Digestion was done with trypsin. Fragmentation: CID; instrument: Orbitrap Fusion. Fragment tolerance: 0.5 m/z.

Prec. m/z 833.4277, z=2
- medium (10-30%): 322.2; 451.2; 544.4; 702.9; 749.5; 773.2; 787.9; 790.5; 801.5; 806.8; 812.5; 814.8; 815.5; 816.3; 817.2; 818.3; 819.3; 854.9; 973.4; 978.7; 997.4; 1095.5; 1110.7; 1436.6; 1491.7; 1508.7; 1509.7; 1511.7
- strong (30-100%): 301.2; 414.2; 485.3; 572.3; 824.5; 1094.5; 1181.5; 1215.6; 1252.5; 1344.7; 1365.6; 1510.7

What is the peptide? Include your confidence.
1. [+229.1629]-ALASPGSC[+57.0215]LEEFR - 99%

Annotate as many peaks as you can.
y2: 322.2
y3: 451.2
y8: 997.4
y9: 1094.5
y10: 1181.5
y11: 1252.5
y12: 1365.6
b1: 301.2
b2: 414.2
b3: 485.3
b4: 572.3
b8: 973.4
b10: 1215.6
b11: 1344.7
b12: 1491.7
a4: 544.4
precursor-H2O(2+): 824.5
y9 iso1: 1095.5